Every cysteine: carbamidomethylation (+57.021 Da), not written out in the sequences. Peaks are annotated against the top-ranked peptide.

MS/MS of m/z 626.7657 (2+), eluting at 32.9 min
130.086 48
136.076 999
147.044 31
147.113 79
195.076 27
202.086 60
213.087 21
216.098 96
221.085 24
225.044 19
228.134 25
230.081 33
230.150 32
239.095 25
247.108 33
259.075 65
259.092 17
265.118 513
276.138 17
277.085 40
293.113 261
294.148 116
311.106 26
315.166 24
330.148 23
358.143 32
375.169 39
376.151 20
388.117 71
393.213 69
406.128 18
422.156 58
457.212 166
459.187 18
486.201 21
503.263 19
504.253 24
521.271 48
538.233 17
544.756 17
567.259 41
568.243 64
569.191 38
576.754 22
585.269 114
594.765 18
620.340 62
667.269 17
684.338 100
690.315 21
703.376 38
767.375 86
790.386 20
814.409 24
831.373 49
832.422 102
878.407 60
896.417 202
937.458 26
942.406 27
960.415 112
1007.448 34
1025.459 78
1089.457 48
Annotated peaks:
y1 147.113
y2 294.148
y3 457.212
y4 585.269
y5 684.338
y6 831.373
y7 960.415
y8 1089.457
b2 293.113
b3 422.156
b4 569.191
y1-NH3 130.086
y2-CH4SO 230.150
y2-H2O 276.138
y3-CH4SO 393.213
y4-CH4SO 521.271
y4-H2O 567.259
y4-NH3 568.243
y5-CH4SO 620.340
y6-CH4SO 767.375
y7-CH4SO 896.417
y7-H2O 942.406
y8-CH4SO 1025.459
a2 265.118
parent-CH4SO++ 594.765
internal-VQ 228.134
internal-EM[Oxidation]-H2O 259.075
internal-EE 259.092
internal-EM[Oxidation] 277.085
internal-YM[Oxidation] 311.106
internal-EM[Oxidation]V-H2O 358.143
internal-M[Oxidation]VQ 375.169
internal-EM[Oxidation]V 376.151
internal-EEM[Oxidation]-H2O 388.117
internal-EEM[Oxidation] 406.128
internal-M[Oxidation]VQY 538.233
immonium Y 136.076
Putative IDs:
1) YEEM[Oxidation]VQYM[Oxidation]K: confident, 99%
Mods: oxidation on M4 and oxidation on M8
Theoretical neutral mass: 1251.5152 Da
Precursor error: +1.3 ppm
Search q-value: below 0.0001
Taxon: Entamoeba histolytica
Precursor neutral mass: 1251.517 Da

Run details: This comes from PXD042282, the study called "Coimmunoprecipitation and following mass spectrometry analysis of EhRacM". The origin of the sample is Entamoeba histolytica HM-1:IMSS. Sample conditions: strain: HM-1:IMSS; material: trophozoites; genotype: empty vector (pEhEx-HA mock); treatment: DSP crosslinking; medium: BIS medium; extract: anti-HA co-immunoprecipitation eluate. Proteolytic enzyme: trypsin. The experiment used Orbitrap Fusion Lumos as its mass spectrometer.